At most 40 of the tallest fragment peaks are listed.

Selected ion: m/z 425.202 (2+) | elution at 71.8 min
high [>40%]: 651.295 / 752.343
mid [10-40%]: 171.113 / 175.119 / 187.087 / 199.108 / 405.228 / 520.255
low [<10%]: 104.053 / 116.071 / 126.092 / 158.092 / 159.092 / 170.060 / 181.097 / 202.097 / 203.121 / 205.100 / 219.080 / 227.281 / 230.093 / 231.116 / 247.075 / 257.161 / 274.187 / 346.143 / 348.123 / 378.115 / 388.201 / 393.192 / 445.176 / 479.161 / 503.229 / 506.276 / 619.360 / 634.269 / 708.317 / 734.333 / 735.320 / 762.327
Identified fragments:
175.12	y1
274.19	y2
405.23	y3
520.26	y4
651.30	y5
752.34	y6
199.11	b2
445.18	b4
158.09	y1-NH3
257.16	y2-NH3
388.20	y3-NH3
503.23	y4-NH3
634.27	y5-NH3
734.33	y6-H2O
735.32	y6-NH3
181.10	b2-H2O
171.11	a2
203.12	int MV-CO
219.08	int MD-CO
231.12	int MV
247.08	int MD
346.14	int DMV
348.12	int TMD
378.12	int MDM
479.16	int TMDM
104.05	immonium M
Possible sequences:
  PTMDMVR [very high, 99%]
PTMs: none | Explained intensity: 83% | Bond coverage: 6 of 6 | Measured neutral mass: 848.389 Da | Specificity: one end was not made by the enzyme | Order not fixed by the main ion series: none

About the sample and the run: The enzyme used for digestion was trypsin. Fragmentation: HCD.